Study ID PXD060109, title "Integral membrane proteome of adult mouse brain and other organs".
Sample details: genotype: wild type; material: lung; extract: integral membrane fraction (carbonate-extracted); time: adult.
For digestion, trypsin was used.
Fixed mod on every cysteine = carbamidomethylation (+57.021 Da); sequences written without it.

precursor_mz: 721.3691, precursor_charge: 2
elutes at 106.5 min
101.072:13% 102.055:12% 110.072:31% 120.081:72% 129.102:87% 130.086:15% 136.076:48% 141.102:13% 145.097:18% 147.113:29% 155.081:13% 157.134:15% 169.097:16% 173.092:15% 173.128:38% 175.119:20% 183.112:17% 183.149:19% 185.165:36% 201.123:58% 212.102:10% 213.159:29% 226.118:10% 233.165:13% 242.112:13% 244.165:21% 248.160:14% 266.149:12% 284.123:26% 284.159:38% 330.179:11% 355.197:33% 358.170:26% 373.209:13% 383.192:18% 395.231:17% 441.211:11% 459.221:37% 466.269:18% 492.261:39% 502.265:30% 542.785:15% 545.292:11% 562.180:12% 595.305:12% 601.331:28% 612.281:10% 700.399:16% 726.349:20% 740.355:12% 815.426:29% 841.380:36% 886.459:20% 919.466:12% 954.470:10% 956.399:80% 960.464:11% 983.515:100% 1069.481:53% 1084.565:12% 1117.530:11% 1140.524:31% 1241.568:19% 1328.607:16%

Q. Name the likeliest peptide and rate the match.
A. [Gln->pyro-Glu]-QFVTPADVVSGNPK (confidence 0.99)

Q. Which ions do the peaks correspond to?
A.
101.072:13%[imm Q] 102.055:12%[?] 110.072:31%[?] 120.081:72%[imm F] 129.102:87%[y1-H2O] 130.086:15%[y1-NH3] 136.076:48%[?] 141.102:13%[?] 145.097:18%[?] 147.113:29%[y1] 155.081:13%[?] 157.134:15%[?] 169.097:16%[?] 173.092:15%[?] 173.128:38%[?] 175.119:20%[?] 183.112:17%[?] 183.149:19%[?] 185.165:36%[?] 201.123:58%[?] 212.102:10%[?] 213.159:29%[?] 226.118:10%[?] 233.165:13%[?] 242.112:13%[?] 244.165:21%[y2] 248.160:14%[?] 266.149:12%[?] 284.123:26%[int(PAD)] 284.159:38%[?] 330.179:11%[a3] 355.197:33%[?] 358.170:26%[b3] 373.209:13%[?] 383.192:18%[int(PADV)] 395.231:17%[?] 441.211:11%[b4-H2O] 459.221:37%[b4] 466.269:18%[?] 492.261:39%[y10(2+)] 502.265:30%[y5] 542.785:15%[y11(2+)] 545.292:11%[?] 562.180:12%[?] 595.305:12%[?] 601.331:28%[y6] 612.281:10%[?] 700.399:16%[y7] 726.349:20%[?] 740.355:12%[?] 815.426:29%[y8] 841.380:36%[?] 886.459:20%[y9] 919.466:12%[?] 954.470:10%[?] 956.399:80%[?] 960.464:11%[?] 983.515:100%[y10] 1069.481:53%[?] 1084.565:12%[y11] 1117.530:11%[?] 1140.524:31%[?] 1241.568:19%[?] 1328.607:16%[?]
Another precursor seems to contribute: ISTAIDDMEAFTK, 2+, precursor 721.35. Ions: b2 201.123, y2 248.160, b4 373.209, y3 395.231, y5 595.305, y6 726.349, y7 841.380, y8 956.399, y9 1069.481, y10 1140.524, y11 1241.568, y12 1328.607